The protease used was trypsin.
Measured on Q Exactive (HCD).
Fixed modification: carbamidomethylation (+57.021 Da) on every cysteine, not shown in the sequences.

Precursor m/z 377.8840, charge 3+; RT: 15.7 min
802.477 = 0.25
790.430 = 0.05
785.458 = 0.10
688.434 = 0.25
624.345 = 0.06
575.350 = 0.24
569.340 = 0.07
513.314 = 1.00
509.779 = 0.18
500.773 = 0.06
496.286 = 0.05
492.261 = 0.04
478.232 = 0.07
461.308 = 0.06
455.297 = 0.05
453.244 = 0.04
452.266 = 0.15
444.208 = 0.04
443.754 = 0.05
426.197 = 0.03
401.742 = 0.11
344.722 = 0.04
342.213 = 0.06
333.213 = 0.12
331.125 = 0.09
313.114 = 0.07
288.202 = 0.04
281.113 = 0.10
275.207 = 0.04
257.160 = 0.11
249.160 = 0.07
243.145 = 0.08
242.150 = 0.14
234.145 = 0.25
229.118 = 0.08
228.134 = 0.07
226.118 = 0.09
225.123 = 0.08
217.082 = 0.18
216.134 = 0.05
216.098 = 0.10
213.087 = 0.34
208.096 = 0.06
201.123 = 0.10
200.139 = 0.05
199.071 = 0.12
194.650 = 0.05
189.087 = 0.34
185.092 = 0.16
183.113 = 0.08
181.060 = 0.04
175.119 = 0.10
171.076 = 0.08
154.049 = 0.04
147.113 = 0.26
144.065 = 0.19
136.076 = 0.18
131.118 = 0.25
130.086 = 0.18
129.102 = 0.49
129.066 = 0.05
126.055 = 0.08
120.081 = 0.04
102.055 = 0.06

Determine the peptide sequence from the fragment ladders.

The neutral mass calculated from the precursor m/z 377.8840 and charge 3+ is 1130.630 Da.

Here is the y series, read from the C-terminus and starting from water plus a proton (19.018):
y1 147.113: +128.095 = K
y2 234.145: +87.032 = S
y3 333.213: +99.068 = V
y4 461.308: +128.095 = K
y5 575.350: +114.042 = N
y6 688.434: +113.084 = L/I
y7 802.477: +114.043 = N
MH+ - last y ion: 329.16 = a gap, not read here

b ladder from the N-terminus, baseline proton = 1.007:
b2 229.118: +228.111 = possibly D + L/I, or E + V, or M + P
b4 444.208: +215.090 = possibly N + T, or Q + S

Given the precursor mass, the b ion at 229.118 and the y ion at 802.477 break bonds that are 101.05 apart: T

Putting the steps together: <228.111>TNLNKVSK. This is not a full sequence. Each L may be isoleucine.

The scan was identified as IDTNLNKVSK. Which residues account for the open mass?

ID accounts for the 228.111 gap (calc. 228.111).
The whole peptide comes to 1130.630 Da, against 1130.630 measured.

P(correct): 0.99
Explained peaks:
y1-H2O+: 129.10
y1+: 147.11
y6+: 688.43
y7+: 802.48
y2+: 234.15
y5+: 575.35
y9++: 509.78
y1-NH3+: 130.09
y8++: 452.27
y3+: 333.21
y7++: 401.74
a2+: 201.12
y7-NH3+: 785.46
int(DTN): 331.13
b2+: 229.12
int(DTN-H2O): 313.11
int(NKV): 342.21
y4+: 461.31
y9-H2O++: 500.77
y2-H2O+: 216.13
y8-NH3++: 443.75
int(LNKV): 455.30
b4+: 444.21
y6++: 344.72
b4-H2O+: 426.20